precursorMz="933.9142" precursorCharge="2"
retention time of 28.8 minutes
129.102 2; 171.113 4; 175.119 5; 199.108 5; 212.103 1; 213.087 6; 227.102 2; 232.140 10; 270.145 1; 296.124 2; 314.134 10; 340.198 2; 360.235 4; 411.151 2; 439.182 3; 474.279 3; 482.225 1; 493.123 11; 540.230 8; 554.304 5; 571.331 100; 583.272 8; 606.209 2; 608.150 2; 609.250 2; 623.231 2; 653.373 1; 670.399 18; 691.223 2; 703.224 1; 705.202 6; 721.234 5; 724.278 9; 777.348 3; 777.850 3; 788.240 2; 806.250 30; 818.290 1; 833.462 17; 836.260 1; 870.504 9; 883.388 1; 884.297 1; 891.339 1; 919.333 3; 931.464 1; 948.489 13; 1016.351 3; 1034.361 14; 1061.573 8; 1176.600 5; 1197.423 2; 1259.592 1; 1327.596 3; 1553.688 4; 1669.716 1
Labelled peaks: y1 +R (175.119); y2 +G (232.140); y3 +K (360.235); y4 +N (474.279); y5 +P (571.331); y6 +V (670.399); y7 +Y (833.462); y8 +D (948.489); y9 +L (1061.573); y10 +D (1176.600); y11 +C(triox) (1327.596); y13 +PE (1553.688); y13^2+ (777.348); y15^2+ +PD (883.388); b2 +TP (199.108); b3 +D (314.134); b5 +PE (540.230); b6 +C(triox) (691.223); b7 +D (806.250); b8 +L (919.333); b9 +D (1034.361); b10 +Y (1197.423); y5-NH3 (554.304); y6-NH3 (653.373); y8-NH3 (931.464); b3-H2O (296.124); b7-H2O (788.240); b9-H2O (1016.351); a2 (171.113); a8 (891.339); int. PN (212.103); int. PD (213.087); int. PE (227.102); int. PNK (340.198); int. PDPE (439.182); int. DPEC(triox) (493.123); int. PEC(triox)DL (606.209); int. PDPEC(triox)D (705.202); int. PEC(triox)DLD (721.234); y13^2+ 13C (777.850)
Proposed peptides:
1) TPDPEC(triox)DLDYVPNKGR, highly likely
Formula: C77H119N21O31S | Theoretical neutral mass: 1865.8102 Da | Cleavages seen: 14 of 15 | Source protein: 3-oxoacyl-[acyl-carrier-protein] synthase 2 (Cthe_0932, A3DDY7) | Position in protein: 369-384 | Protein's organism: Acetivibrio thermocellus | Stretches of unproven order: P4-E5

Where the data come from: Conditions of this sample: organism: SEM1b microbial consortium (Ruminiclostridium thermocellum, Coprothermobacter proteolyticus, Methanothermobacter thermautotrophicus and others); material: cells from culture; medium: spruce cellulose medium; time: 23 h. The proteins were cleaved with trypsin. MS2 spectra: HCD, acquired on Q Exactive.